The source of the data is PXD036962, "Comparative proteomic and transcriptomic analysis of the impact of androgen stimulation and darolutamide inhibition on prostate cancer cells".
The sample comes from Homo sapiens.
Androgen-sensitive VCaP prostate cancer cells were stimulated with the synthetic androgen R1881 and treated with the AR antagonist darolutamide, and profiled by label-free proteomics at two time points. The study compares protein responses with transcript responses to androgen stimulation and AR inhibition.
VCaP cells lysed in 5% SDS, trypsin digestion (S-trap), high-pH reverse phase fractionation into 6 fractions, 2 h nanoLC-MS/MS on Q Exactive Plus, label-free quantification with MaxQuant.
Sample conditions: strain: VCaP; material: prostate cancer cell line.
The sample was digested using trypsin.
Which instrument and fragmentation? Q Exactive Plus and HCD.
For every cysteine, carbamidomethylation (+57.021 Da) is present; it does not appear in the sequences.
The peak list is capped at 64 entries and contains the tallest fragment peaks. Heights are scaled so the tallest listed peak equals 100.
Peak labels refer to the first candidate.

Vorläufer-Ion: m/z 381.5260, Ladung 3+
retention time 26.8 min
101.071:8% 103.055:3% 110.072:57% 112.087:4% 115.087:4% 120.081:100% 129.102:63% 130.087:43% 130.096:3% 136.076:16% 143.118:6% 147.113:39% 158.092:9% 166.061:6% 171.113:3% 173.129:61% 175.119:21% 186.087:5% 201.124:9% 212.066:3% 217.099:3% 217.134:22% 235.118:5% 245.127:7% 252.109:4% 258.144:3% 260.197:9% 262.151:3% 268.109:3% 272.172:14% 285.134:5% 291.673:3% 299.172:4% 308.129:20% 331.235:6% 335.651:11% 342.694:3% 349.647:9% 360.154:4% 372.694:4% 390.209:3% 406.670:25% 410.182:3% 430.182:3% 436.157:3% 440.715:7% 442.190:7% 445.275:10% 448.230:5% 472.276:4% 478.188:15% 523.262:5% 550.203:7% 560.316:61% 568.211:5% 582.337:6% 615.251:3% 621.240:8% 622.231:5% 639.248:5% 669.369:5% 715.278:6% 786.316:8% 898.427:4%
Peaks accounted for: 147.113 y(1), 260.197 y(2), 331.235 y(3), 445.275 y(4), 582.337 y(5), 291.673 y(5)++, 669.369 y(6), 898.427 y(8), 523.262 y(9)++, 245.127 b(2), 360.154 b(3), 349.647 b(6)++, 406.670 b(7)++, 442.190 b(8)++, 129.102 y(1)-H2O, 130.087 y(1)-NH3, 440.715 y(8)-H2O++, 217.134 a(2), 158.092 internal NA-CO, 186.087 internal NA, 252.109 internal HN, 299.172 internal NAL, 110.072 H immonium, 120.081 F immonium
Top candidate: PFS(+27.99)NSHNALK (prob. 80%) / (+27.99)-PFSNSHNALK (prob. 10%)
Same sequence; the site is what is uncertain.
Protein match: Creatine kinase B-type (CKB, P12277) | Position in protein: 2-11 | Neutral mass: 1141.556 Da